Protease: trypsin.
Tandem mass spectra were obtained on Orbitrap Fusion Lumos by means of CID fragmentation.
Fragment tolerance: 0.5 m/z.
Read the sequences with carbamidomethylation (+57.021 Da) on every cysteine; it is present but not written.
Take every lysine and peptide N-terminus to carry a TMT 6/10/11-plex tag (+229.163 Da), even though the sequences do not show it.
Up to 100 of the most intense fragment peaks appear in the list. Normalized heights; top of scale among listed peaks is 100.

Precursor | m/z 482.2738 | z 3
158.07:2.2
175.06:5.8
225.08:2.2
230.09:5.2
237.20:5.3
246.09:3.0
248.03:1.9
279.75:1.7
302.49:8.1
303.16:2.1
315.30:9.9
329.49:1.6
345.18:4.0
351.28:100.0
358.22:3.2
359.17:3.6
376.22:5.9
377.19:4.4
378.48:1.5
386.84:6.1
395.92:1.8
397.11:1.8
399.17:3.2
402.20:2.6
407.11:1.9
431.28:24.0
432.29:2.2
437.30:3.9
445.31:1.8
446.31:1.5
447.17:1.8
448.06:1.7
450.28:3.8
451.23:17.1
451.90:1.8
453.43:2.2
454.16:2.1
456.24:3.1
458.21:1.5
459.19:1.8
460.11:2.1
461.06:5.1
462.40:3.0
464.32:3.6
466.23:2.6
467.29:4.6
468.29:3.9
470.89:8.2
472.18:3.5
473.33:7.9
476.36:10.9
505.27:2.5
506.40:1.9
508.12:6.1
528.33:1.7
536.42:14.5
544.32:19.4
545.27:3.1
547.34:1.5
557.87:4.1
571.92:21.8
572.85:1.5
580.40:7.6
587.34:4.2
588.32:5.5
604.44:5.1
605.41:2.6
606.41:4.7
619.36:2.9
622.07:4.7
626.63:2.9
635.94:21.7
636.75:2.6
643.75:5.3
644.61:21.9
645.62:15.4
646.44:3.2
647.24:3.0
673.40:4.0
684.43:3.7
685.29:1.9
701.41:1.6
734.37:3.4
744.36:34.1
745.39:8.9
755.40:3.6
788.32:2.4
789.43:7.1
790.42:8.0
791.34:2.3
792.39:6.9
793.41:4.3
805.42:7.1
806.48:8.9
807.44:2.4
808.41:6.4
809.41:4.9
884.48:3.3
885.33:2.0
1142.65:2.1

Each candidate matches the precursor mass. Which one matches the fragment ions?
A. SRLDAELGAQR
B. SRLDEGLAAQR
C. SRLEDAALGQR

Best fit: A
Tally of matched b and y ions: 17 for A, 14 for B and 10 for C.

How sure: almost certain, 99%
Peak annotations: 175.06 y1; 303.16 y2; 351.28 b4++; 386.84 b5++; 431.28 y4; 432.29 y4 13C; 451.23 b6++; 473.33 b2; 476.36 prec-H2O+++; 536.42 b8++; 544.32 y5; 545.27 y5 13C; 571.92 b9++; 635.94 b10++; 673.40 y6; 684.43 b4-NH3; 685.29 b4-NH3 13C; 744.36 y7; 745.39 y7 13C; 1142.65 b9